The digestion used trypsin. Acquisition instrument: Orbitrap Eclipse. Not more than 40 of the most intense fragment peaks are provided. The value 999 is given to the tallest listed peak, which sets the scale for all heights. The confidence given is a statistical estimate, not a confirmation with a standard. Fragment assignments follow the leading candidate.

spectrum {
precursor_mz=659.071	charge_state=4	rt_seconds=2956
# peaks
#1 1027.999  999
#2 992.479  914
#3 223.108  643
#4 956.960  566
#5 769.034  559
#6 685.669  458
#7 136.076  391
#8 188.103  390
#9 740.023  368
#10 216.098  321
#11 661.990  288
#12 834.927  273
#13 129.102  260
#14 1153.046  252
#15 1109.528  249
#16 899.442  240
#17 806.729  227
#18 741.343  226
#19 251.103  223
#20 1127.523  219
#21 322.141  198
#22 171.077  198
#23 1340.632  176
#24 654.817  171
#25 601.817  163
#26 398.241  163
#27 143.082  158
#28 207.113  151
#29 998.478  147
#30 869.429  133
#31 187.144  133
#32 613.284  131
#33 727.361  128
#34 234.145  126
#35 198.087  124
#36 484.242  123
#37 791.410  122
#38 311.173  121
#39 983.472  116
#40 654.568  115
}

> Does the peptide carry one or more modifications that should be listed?
None.

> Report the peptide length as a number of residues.
Residues: 23.

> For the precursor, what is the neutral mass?
2632.255 Da, where the mass equals 4 times (m/z − 1.00728).

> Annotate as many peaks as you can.
234.145 → y2
484.242 → y4
613.284 → y5
741.343 → y6
869.429 → y7
998.478 → y8
1127.523 → y9
1340.632 → y11
727.361 → y12++
791.410 → y13++
834.927 → y14++
899.442 → y15++
956.960 → y16++
992.479 → y17++
661.990 → y17+++
1027.999 → y18++
685.669 → y18+++
1109.528 → y19++
740.023 → y19+++
1153.046 → y20++
769.034 → y20+++
806.729 → y21+++
216.098 → b2
129.102 → y1-H2O
983.472 → y17-H2O++
198.087 → b2-H2O
311.173 → b3-H2O
188.103 → a2
654.568 → precursor-H2O++++
654.817 → precursor-NH3++++
143.082 → internal AA
223.108 → internal SY-CO
251.103 → internal SY
322.141 → internal SYA
136.076 → Y immonium

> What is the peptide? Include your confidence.
NTLSYAADESKLNVEEKQESYSK
Est. probability: 99%
Other candidates: none

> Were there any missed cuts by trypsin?
Total missed: 2 (after K11 and K17).

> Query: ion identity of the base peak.
At m/z 1027.999 the ion is y18++, which denotes the last 18 residues (AADESKLNVEEKQESYSK), charge 2+.